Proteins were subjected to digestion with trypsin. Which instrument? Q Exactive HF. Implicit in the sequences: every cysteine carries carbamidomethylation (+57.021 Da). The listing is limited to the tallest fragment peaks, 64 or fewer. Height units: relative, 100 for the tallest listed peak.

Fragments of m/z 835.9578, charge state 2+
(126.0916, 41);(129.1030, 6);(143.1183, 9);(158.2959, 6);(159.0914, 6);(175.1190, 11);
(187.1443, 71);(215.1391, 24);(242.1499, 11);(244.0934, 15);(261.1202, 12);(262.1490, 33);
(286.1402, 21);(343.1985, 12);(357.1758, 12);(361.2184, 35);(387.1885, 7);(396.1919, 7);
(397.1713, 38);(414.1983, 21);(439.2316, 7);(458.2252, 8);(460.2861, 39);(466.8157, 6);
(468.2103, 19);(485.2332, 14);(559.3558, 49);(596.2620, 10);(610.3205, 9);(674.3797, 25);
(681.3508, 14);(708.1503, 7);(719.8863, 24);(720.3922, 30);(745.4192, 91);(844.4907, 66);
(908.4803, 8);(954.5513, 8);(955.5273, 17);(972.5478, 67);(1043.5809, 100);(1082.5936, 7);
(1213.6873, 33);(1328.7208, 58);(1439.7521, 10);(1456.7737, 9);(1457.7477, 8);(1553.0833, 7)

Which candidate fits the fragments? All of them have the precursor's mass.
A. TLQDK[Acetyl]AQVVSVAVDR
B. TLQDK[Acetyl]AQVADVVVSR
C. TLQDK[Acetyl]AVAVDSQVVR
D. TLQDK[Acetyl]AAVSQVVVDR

B. Matched b and y ions: 11 for A, 16 for B, 9 for C and 9 for D.

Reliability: 99%
Fragment annotation:
imm. K(ac)-17	126.0916
imm. K(ac)	143.1183
y1	175.1190
a2	187.1443
b2	215.1391
int LQ	242.1499
int QD	244.0934
y2	262.1490
int DK[Acetyl]	286.1402
b3	343.1985
int LQD	357.1758
y3	361.2184
int QDK[Acetyl]	414.1983
b4	458.2252
y4	460.2861
int QDK[Acetyl]A	485.2332
y5	559.3558
b5-18	610.3205
y6	674.3797
b6-18	681.3508
y13-18^2	719.8863
y13-18^2 13C	720.3922
y7	745.4192
y8	844.4907
b8-18	908.4803
y9-17	955.5273
y9	972.5478
y10	1043.5809
y11	1213.6873
y12	1328.7208
y13-17	1439.7521
y13	1456.7737